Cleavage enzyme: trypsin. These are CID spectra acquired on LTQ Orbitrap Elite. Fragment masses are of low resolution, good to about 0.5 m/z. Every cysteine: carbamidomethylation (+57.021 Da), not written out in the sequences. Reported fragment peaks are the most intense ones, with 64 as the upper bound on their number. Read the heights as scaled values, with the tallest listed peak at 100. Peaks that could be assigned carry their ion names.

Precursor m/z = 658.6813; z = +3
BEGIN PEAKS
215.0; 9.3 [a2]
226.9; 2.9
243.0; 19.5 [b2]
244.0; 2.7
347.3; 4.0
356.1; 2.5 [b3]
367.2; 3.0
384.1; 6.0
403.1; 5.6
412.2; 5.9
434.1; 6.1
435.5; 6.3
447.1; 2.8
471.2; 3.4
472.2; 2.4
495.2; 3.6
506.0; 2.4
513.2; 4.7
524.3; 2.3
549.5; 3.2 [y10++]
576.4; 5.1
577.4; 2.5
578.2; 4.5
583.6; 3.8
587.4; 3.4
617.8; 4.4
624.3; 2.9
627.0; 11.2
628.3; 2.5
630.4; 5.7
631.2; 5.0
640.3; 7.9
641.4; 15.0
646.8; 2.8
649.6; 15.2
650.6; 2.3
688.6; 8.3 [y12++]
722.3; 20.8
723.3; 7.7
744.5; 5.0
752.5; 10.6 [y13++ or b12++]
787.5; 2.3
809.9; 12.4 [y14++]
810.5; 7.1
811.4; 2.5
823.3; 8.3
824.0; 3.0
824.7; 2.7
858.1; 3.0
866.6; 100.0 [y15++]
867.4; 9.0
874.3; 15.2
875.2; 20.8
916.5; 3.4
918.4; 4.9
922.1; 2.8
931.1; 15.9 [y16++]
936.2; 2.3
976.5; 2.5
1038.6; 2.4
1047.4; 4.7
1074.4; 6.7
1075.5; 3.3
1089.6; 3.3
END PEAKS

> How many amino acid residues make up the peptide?
The peptide is 17 residues long.

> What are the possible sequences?
IELDQDYIDERLPVAGK
Certainty: very high, 99%

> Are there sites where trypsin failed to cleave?
1, on the C-terminal side of R11.

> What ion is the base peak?
Peak m/z 866.6 -> y15++: the last 15 residues (LDQDYIDERLPVAGK), charge 2+.

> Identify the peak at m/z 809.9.
The annotation at m/z 809.9 is y14++, which stands for the last 14 residues (DQDYIDERLPVAGK), charge 2+.